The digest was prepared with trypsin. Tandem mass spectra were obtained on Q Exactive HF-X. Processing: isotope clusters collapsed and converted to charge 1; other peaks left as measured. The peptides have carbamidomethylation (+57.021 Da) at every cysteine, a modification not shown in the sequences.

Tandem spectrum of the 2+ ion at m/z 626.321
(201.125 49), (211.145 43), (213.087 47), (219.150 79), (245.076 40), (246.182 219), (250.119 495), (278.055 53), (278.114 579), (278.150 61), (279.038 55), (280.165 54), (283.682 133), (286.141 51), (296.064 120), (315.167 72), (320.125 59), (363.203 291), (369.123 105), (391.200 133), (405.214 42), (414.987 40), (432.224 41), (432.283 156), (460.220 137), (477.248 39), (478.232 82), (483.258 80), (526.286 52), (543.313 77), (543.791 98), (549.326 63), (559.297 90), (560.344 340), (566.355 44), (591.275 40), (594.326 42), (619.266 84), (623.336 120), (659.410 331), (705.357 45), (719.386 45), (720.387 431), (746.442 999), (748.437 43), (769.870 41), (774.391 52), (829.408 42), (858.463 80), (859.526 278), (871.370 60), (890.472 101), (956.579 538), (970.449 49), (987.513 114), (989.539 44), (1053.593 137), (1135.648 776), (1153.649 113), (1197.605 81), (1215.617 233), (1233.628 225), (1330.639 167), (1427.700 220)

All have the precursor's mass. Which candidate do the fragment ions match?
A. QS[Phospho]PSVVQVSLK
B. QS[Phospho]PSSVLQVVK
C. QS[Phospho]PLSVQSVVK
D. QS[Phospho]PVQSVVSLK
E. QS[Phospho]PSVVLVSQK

The answer is C, QS[Phospho]PLSVQSVVK.

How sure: 99%
Peak annotations:
- 246.18: y2+
- 278.06: b2-H2O+
- 279.04: b2-NH3+
- 296.06: b2+
- 315.17: internal-SVQ
- 432.28: y4+
- 543.31: y5-NH3+
- 560.34: y5+
- 594.33: b6-H3PO4+
- 659.41: y6+
- 746.44: y7+
- 859.53: y8+
- 956.58: y9+